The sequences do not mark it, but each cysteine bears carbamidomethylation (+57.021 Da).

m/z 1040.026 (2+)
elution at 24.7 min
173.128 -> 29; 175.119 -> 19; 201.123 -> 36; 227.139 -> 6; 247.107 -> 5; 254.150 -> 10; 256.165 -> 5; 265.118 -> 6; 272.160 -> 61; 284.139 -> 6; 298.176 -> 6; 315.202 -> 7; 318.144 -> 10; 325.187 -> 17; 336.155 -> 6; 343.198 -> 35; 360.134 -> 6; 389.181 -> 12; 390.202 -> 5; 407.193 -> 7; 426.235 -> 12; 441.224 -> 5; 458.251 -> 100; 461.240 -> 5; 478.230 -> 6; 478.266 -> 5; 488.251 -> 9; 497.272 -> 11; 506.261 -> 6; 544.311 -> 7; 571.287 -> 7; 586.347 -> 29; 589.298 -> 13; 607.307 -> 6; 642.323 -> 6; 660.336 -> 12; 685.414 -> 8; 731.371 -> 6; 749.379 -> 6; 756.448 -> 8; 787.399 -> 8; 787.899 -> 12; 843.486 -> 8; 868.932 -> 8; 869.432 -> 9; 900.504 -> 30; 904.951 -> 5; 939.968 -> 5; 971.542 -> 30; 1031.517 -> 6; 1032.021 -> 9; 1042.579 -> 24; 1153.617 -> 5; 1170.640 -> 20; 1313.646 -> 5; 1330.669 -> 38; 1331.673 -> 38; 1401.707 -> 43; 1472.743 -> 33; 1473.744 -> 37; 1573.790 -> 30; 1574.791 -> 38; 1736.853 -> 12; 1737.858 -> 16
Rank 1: SLAAYTAACQAAGSAVKPWR [0.99]
Modified residues: only the fixed ones
Theoretical neutral mass: 2078.0367 Da
Share of listed intensity explained: 92%
Neutral mass: 2078.037 Da
Stretches of unproven order: S1-L2, P18-W19
Fragment ions:
- 458.251: y3
- 272.160: b3
- 1401.707: y13
- 1331.673: y12 M+1
- 1330.669: y12
- 1574.791: y15 M+1
- 1473.744: y14 M+1
- 201.123: b2
- 343.198: b4
- 1472.743: y14
- 971.542: y9
- 900.504: y8
- 1573.790: y15
- 586.347: y4
- 173.128: a2
- 1042.579: y10
- 1170.640: y11
- 175.119: y1
- 325.187: b4-H2O
- 1737.858: y16 M+1
- 589.298: b6-H2O
- 660.336: b7-H2O
- 1736.853: y16
- 787.899: y15²⁺ M+1
- 318.144: internal AYT-H2O
- 254.150: b3-H2O
- 488.251: b5-H2O
- 869.432: y16²⁺ M+1
- 1032.021: parent-NH3²⁺ M+1
- 685.414: y5
- 787.399: y15²⁺
- 843.486: y7
- 756.448: y6
- 868.932: y16²⁺
- 315.202: a4
- 407.193: internal AAYT
- 749.379: b8
- 360.134: internal ACQ
- 731.371: b8-H2O
- 265.118: internal YT
- 1031.517: parent-NH3²⁺
- 284.139: internal PW
- 506.261: b5
- 607.307: b6
- 336.155: internal AYT
- 478.266: a5
- 256.165: internal LAA
- 247.107: internal YT-H2O
- 1313.646: y12-NH3
- 1153.617: y11-NH3
- 441.224: y3-NH3
- 939.968: y18²⁺

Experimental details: The enzyme used for digestion was trypsin. Recorded with HCD fragmentation (instrument: Q Exactive).